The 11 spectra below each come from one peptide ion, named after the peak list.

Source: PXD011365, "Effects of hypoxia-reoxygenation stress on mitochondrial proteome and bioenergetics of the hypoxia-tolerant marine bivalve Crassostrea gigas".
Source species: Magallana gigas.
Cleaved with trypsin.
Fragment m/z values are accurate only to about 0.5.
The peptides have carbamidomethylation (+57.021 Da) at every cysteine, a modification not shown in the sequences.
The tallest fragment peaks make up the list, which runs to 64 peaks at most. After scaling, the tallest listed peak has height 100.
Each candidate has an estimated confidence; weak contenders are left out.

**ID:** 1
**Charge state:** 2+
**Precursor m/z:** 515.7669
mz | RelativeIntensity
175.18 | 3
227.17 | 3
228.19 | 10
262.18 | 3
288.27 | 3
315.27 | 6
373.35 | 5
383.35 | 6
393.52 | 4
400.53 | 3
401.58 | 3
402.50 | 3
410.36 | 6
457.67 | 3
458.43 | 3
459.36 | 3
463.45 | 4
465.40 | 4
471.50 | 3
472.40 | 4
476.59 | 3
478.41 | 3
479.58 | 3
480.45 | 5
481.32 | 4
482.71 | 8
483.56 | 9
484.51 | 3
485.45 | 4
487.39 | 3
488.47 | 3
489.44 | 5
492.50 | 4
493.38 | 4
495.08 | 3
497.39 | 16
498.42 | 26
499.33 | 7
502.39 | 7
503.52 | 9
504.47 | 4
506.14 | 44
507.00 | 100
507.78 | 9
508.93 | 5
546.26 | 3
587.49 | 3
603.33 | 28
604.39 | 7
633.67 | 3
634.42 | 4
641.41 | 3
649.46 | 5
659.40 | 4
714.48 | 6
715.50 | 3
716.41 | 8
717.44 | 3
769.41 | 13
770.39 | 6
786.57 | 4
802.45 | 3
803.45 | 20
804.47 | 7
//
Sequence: LNSIGNEGAR
Confidence: almost certain
Other candidates: n/a
Modifications: none; Molecular formula: C41H71N15O16; Calculated monoisotopic mass: 1029.5203 Da; Mass error: -1.0 ppm; Intensity explained: 40%; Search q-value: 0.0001; Neutral mass: 1029.519 Da; Order not shown by the fragments: L1-N2, N6-A9
Fragment assignments:
175.18: y1
228.19: b2
315.27: b3
410.36: b4-H2O
507.00: precursor-H2O++
546.26: y5
603.33: y6
604.39: y6 iso1
716.41: y7
717.44: y7 iso1
803.45: y8
804.47: y8 iso1

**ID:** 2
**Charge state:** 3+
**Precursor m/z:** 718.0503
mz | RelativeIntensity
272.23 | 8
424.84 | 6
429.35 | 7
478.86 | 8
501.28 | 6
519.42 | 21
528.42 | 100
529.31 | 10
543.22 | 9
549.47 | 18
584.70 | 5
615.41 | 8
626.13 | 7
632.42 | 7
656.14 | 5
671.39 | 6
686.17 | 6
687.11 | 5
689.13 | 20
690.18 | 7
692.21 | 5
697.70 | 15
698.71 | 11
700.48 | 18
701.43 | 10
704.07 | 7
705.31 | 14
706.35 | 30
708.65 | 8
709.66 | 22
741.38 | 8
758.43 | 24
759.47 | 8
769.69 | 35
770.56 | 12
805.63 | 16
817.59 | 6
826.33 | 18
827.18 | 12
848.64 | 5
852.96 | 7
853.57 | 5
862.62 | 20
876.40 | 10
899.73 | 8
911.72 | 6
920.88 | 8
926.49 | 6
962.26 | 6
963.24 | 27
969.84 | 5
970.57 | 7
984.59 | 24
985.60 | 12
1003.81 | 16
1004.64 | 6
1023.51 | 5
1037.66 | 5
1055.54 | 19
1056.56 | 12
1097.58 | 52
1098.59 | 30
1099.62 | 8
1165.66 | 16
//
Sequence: SGFDLLHTLIPSLSQNPNAK
Confidence: highly likely
Other candidates: n/a
Modifications: none; Molecular formula: C96H154N26O30; Calculated monoisotopic mass: 2151.1324 Da; Mass error: -1.6 ppm; Intensity explained: 49%; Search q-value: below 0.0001; Neutral mass: 2151.129 Da; Order not shown by the fragments: S1-L9, P11-L13, P17-A19
Fragment assignments:
272.23: y5++
429.35: y4
519.42: y10-H2O++
528.42: y10++
543.22: y5
549.47: b10++
615.41: b6-H2O
671.39: y6
689.13: b13-H2O++ or y19+++
758.43: y7
759.47: y7 iso1
805.63: b15++
862.62: b16++
984.59: b9
985.60: b9 iso1
1003.81: b19++
1055.54: y10
1056.56: y10 iso1
1097.58: b10
1098.59: b10 iso1

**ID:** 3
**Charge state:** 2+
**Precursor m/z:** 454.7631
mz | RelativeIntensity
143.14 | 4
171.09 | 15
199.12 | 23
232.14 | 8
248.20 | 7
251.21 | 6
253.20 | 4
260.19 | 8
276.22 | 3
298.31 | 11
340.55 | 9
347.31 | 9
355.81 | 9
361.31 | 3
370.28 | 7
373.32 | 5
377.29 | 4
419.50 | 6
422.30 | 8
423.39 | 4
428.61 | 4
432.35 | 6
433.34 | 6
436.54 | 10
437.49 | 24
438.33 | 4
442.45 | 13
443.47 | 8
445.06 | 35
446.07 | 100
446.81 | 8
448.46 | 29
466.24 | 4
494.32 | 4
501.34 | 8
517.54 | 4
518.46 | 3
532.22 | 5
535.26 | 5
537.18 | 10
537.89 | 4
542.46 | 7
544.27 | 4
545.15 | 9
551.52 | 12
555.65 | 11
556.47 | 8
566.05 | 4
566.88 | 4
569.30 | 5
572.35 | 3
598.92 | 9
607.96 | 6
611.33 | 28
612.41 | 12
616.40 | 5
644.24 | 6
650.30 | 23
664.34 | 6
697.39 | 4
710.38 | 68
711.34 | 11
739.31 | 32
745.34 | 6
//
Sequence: VVVYATTR
Confidence: almost certain
Other candidates: n/a
Modifications: none; Molecular formula: C41H69N11O12; Calculated monoisotopic mass: 907.5127 Da; Mass error: -1.2 ppm; Intensity explained: 39%; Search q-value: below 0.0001; Neutral mass: 907.512 Da; Order not shown by the fragments: Y4-A5, T7-R8
Fragment assignments:
171.09: a2
199.12: b2
276.22: y2
298.31: b3
355.81: y6++
377.29: y3
446.07: precursor-H2O++
611.33: y5
612.41: y5 iso1
710.38: y6
711.34: y6 iso1

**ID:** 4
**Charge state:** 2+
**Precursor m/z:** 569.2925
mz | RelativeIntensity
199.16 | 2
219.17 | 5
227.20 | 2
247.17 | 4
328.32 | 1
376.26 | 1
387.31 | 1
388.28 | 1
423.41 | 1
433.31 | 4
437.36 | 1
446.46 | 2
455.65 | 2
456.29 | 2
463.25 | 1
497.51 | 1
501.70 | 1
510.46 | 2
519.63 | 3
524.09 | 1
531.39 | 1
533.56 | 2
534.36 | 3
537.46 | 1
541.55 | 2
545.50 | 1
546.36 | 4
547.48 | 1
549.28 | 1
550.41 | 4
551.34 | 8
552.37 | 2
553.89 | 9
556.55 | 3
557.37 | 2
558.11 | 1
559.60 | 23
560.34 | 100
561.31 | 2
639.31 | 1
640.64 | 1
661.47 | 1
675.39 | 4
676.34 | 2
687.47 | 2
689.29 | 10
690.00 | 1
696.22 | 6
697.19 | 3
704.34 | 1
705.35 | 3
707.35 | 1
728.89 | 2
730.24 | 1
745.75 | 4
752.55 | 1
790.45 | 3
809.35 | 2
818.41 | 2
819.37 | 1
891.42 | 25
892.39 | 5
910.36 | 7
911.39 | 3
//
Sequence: VFTDELGGATK
Confidence: almost certain
Other candidates: n/a
Modifications: none; Molecular formula: C50H80N12O18; Calculated monoisotopic mass: 1136.5714 Da; Mass error: -0.8 ppm; Intensity explained: 53%; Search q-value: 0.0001; Neutral mass: 1136.570 Da; Order not shown by the fragments: V1-F2, G7-K11
Fragment assignments:
219.17: a2
247.17: b2
433.31: y5
546.36: y6
547.48: y6 iso1
560.34: precursor-H2O++
675.39: y7
676.34: y7 iso1
705.35: b6
790.45: y8
891.42: y9
892.39: y9 iso1

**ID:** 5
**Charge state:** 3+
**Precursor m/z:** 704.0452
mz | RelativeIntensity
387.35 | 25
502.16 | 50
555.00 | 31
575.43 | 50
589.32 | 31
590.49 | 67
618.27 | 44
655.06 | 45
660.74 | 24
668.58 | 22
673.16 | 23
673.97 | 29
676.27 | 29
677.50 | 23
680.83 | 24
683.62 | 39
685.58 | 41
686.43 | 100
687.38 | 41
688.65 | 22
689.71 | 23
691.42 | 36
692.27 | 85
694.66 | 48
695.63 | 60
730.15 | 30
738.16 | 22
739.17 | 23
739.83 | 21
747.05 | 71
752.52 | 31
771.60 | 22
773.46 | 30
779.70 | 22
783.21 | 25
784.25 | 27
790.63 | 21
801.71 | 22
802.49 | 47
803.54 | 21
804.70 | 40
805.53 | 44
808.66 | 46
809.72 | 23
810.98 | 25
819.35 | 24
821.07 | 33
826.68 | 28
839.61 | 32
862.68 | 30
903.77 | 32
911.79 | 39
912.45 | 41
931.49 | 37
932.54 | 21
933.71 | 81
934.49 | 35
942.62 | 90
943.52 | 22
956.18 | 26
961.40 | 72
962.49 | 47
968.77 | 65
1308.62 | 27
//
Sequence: ILYDLPFVFAEVNSDVIR
Confidence: almost certain
Other candidates: n/a
Modifications: none; Molecular formula: C100H152N22O28; Calculated monoisotopic mass: 2109.1146 Da; Mass error: -0.4 ppm; Intensity explained: 40%; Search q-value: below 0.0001; Neutral mass: 2109.114 Da; Order not shown by the fragments: Y3-L5, P6-V8, V12-N13
Fragment assignments:
387.35: y3
502.16: y4
555.00: b9++
575.43: y10++
589.32: y5
590.49: b10++
618.27: b5
655.06: b11++
747.05: y13++
752.52: b13-H2O++
802.49: y7
804.70: b14++
862.68: b15++
912.45: b16++
931.49: y8
932.54: y8 iso1
942.62: y16++
961.40: b8
962.49: b8 iso1
968.77: b17++
1308.62: b11

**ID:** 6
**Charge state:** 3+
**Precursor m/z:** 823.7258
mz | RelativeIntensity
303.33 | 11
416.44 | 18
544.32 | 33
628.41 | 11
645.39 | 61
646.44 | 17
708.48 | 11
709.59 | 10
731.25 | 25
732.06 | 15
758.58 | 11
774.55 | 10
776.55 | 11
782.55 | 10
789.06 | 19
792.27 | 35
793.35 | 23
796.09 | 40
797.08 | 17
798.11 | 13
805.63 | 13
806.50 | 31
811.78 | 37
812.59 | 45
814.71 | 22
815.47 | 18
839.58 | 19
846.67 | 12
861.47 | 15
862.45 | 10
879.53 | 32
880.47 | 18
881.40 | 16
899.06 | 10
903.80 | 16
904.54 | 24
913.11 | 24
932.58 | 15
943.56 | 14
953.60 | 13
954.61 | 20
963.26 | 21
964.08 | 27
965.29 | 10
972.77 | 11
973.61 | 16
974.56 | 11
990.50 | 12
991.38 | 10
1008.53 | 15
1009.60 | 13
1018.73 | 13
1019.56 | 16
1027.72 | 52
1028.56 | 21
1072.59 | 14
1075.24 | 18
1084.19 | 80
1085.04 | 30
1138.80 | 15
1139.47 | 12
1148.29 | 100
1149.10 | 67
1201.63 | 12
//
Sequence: VELMKDQVEEMEESFTQLQR
Confidence: almost certain
Other candidates: n/a
Modifications: none; Molecular formula: C104H169N27O38S2; Calculated monoisotopic mass: 2468.1563 Da; Mass error: -0.3 ppm; Intensity explained: 50%; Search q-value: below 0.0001; Neutral mass: 2468.156 Da; Order not shown by the fragments: V1-V8, M11-E12
Fragment assignments:
303.33: y2
416.44: y3
544.32: y4
628.41: y5-NH3
645.39: y5
646.44: y5 iso1
731.25: b12++
792.27: y6
793.35: y6 iso1
796.09: b13++
839.58: b14++
861.47: y7-H2O
862.45: y7-H2O iso1
879.53: y7
880.47: y7 iso1
913.11: b15++
943.56: b8
954.61: b16-H2O++
1008.53: y8
1027.72: b17++
1072.59: b9
1075.24: b18-H2O++
1084.19: b18++
1148.29: b19++
1201.63: b10

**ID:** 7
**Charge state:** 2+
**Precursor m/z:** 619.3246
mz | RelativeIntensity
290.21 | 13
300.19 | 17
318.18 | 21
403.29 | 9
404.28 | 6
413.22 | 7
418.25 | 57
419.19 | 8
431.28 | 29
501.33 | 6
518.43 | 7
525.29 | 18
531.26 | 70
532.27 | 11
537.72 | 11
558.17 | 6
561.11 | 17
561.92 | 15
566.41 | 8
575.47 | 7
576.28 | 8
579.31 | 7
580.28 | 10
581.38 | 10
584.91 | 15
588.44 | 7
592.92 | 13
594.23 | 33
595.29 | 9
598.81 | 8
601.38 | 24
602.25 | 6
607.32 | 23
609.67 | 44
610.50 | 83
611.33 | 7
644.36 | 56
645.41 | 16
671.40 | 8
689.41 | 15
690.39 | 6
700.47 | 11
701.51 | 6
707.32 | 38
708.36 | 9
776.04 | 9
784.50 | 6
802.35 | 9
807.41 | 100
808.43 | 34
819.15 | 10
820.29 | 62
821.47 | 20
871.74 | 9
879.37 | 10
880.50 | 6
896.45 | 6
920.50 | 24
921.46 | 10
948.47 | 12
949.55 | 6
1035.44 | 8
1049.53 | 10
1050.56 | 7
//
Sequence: STEIYLIQDR
Confidence: almost certain
Other candidates: n/a
Modifications: none; Molecular formula: C54H88N14O19; Calculated monoisotopic mass: 1236.6350 Da; Mass error: -0.3 ppm; Intensity explained: 71%; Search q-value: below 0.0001; Neutral mass: 1236.635 Da; Order not shown by the fragments: S1-T2, D9-R10
Fragment assignments:
290.21: y2 or a3
300.19: b3-H2O
318.18: b3
403.29: a4
413.22: b4-H2O
418.25: y3
419.19: y3 iso1
431.28: b4
525.29: y8++
531.26: y4
532.27: y4 iso1
576.28: b5-H2O
594.23: b5
595.29: b5 iso1
610.50: precursor-H2O++
644.36: y5
645.41: y5 iso1
689.41: b6-H2O
690.39: b6-H2O iso1
707.32: b6
708.36: b6 iso1
802.35: b7-H2O
807.41: y6
808.43: y6 iso1
820.29: b7
821.47: b7 iso1
920.50: y7
921.46: y7 iso1
948.47: b8
949.55: b8 iso1
1035.44: a9
1049.53: y8
1050.56: y8 iso1

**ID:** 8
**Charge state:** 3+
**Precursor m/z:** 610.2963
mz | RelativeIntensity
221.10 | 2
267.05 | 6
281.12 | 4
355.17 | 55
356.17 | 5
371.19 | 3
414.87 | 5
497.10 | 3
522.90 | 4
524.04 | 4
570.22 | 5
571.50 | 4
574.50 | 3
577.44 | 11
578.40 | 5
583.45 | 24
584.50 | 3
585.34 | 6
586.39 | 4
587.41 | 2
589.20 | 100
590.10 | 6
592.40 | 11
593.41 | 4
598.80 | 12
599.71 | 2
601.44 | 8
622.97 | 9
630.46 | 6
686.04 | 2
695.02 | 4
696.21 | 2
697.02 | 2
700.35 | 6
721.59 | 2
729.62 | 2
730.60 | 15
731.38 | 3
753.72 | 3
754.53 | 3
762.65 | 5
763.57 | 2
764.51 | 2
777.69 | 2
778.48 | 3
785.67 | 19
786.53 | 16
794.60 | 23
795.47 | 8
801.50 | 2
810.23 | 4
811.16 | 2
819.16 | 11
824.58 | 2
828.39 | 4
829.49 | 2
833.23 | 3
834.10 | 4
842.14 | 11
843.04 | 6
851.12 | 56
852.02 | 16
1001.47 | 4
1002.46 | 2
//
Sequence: KLQAESQSEKDM[Oxidation]YQK
Confidence: almost certain
Other candidates: n/a
Modifications: oxidation on M12; Molecular formula: C76H125N21O29S; Calculated monoisotopic mass: 1827.8673 Da; Mass error: -0.1 ppm; Intensity explained: 30%; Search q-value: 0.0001; Neutral mass: 1827.867 Da; Order not shown by the fragments: S6-Q7, S8-E9, M12-K15
Fragment assignments:
522.90: y8++
585.34: y4
622.97: b11++
630.46: y10++
695.02: y11++
700.35: y5
730.60: y12++
785.67: b7 or y13-H2O++
794.60: y13++
828.39: y6
829.49: y6 iso1
842.14: b14++ or y14-H2O++
851.12: y14++
1001.47: b9
1002.46: b9 iso1

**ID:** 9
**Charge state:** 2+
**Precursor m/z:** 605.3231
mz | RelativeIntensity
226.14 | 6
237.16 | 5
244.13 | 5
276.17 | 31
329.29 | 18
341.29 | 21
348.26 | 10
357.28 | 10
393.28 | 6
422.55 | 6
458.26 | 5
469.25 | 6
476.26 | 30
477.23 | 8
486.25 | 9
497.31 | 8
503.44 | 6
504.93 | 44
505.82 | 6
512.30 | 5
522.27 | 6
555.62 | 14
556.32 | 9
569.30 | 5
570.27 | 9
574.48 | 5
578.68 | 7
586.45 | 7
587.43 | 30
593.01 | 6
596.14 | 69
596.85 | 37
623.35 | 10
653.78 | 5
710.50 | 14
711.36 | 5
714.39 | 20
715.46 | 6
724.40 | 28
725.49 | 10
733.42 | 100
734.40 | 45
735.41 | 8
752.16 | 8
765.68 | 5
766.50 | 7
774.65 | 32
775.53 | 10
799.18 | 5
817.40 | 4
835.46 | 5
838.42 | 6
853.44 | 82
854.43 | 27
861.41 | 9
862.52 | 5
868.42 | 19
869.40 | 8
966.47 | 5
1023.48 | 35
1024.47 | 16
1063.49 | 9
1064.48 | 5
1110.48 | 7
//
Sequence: VSGIETTEFVK
Confidence: almost certain
Other candidates: n/a
Modifications: none; Molecular formula: C54H88N12O19; Calculated monoisotopic mass: 1208.6289 Da; Mass error: +2.3 ppm; Intensity explained: 42%; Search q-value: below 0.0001; Neutral mass: 1208.632 Da; Order not shown by the fragments: F9-V10
Fragment assignments:
226.14: b3-H2O
244.13: b3
329.29: a4
357.28: b4
393.28: y3
458.26: a5
469.25: b5-NH3
486.25: b5
512.30: y9++
522.27: y4
569.30: b6-H2O
587.43: b6
596.14: precursor-H2O++
623.35: y5
724.40: y6
725.49: y6 iso1
817.40: b8
835.46: y7-H2O
853.44: y7
854.43: y7 iso1
966.47: y8
1023.48: y9
1024.47: y9 iso1
1063.49: b10
1064.48: b10 iso1
1110.48: y10

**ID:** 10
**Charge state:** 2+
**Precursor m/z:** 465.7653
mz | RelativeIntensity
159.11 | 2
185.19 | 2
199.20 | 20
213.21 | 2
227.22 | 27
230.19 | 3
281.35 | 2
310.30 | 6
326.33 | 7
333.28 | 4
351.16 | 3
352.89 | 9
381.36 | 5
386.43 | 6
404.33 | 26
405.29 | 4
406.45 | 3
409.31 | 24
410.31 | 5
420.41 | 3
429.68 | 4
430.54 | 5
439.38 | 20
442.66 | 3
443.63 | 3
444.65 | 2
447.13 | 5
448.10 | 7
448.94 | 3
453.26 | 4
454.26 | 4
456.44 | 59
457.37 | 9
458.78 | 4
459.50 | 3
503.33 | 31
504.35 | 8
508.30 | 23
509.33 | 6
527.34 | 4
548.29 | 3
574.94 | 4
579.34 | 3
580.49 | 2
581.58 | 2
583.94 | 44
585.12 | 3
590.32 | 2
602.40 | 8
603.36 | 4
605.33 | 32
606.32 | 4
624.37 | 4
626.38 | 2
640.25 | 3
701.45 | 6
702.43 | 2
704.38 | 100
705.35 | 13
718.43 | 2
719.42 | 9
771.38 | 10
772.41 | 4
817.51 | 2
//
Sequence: LLVGQDTGK
Confidence: almost certain
Other candidates: n/a
Modifications: none; Molecular formula: C40H71N11O14; Calculated monoisotopic mass: 929.5182 Da; Mass error: -2.3 ppm; Intensity explained: 47%; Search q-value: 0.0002; Neutral mass: 929.516 Da; Order not shown by the fragments: Q5-D6, T7-K9
Fragment assignments:
199.20: a2
227.22: b2
326.33: b3
352.89: y7++
409.31: y8++
456.44: precursor-H2O++
548.29: y5
605.33: y6
606.32: y6 iso1
626.38: b6
704.38: y7
705.35: y7 iso1
817.51: y8

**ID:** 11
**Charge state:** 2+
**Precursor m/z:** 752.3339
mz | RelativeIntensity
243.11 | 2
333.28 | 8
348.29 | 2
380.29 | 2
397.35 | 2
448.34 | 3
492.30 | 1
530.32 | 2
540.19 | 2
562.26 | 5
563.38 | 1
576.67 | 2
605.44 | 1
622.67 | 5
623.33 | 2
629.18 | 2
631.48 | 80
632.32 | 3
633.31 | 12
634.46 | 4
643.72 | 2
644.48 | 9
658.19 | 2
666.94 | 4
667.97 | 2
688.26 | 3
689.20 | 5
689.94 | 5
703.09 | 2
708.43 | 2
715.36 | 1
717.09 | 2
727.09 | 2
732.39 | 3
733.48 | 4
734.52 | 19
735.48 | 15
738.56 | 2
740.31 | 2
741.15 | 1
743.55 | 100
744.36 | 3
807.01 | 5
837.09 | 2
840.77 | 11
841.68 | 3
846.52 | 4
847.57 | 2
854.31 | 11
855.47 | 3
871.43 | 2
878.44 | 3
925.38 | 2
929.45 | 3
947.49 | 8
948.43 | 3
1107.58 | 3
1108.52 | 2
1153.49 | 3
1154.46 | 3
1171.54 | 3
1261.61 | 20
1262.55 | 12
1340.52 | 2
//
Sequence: QNPGCTNVANDWK
Confidence: almost certain
Other candidates: n/a
Modifications: only the fixed ones; Molecular formula: C62H94N20O22S; Calculated monoisotopic mass: 1502.6572 Da; Mass error: -2.6 ppm; Intensity explained: 70%; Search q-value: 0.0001; Neutral mass: 1502.653 Da; Order not shown by the fragments: P3-G4, W12-K13
Fragment assignments:
243.11: b2
333.28: y2
380.29: b4-NH3
397.35: b4
448.34: y3
540.19: b5-NH3
562.26: y4
563.38: y4 iso1
631.48: y11++
633.31: y5
634.46: y5 iso1
688.26: y12++
732.39: y6
743.55: precursor-H2O++
846.52: y7
847.57: y7 iso1
854.31: b8-NH3
855.47: b8-NH3 iso1
871.43: b8
925.38: b9-NH3
929.45: y8-H2O
947.49: y8
948.43: y8 iso1
1107.58: y9
1108.52: y9 iso1
1153.49: b11-H2O
1171.54: b11
1261.61: y11
1262.55: y11 iso1